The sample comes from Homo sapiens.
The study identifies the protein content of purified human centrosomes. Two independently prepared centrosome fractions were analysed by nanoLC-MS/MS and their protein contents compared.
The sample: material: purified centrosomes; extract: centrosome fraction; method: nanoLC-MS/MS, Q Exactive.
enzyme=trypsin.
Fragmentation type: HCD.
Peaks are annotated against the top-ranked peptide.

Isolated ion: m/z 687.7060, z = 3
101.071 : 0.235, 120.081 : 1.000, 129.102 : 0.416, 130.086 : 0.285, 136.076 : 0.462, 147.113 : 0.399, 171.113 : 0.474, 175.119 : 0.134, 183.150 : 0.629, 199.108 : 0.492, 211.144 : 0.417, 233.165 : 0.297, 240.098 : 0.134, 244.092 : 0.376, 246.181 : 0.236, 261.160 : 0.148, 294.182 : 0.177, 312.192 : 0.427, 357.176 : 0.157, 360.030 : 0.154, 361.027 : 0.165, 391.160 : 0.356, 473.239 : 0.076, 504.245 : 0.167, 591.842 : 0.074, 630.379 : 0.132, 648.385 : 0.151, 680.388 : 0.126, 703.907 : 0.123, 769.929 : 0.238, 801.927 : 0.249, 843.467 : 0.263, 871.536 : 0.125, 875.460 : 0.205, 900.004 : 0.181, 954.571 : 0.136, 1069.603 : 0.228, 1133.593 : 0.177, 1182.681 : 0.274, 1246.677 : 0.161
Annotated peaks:
ion	m/z
y1	147.11
y2	246.18
y7	871.54
y9	1133.59
y10	1246.68
y11²⁺	680.39
y13²⁺	801.93
y14²⁺	875.46
b2	199.11
b3	312.19
y1-H2O	129.10
y1-NH3	130.09
y8-CH4SO	954.57
y9-CH4SO	1069.60
y10-CH4SO	1182.68
y11-CH4SO²⁺	648.39
y13-CH4SO²⁺	769.93
y14-CH4SO²⁺	843.47
b3-H2O	294.18
a2	171.11
int(PL-CO)	183.15
int(PL)	211.14
int(LF-CO)	233.17
int(DQ)	244.09
int(LF)	261.16
int(DQI)	357.18
int(FDQ)	391.16
int(PLFD)	473.24
int(LFDQ)	504.25
immonium Q	101.07
immonium F	120.08
Proposed peptides:
#1 TPLFDQIIDM(+15.99)LRVEQVK 99%
Modifications: oxidation on M10; Chemical formula: C92H153N23O28S; Precursor mass error: -0.7 ppm; Intensity explained: 85%; Protein match: Delta-1-pyrroline-5-carboxylate synthase (ALDH18A1, P54886); Residues: 627-643; Order not shown by the fragments: T1-P2, D5-Q6, D9-M10, L11-Q15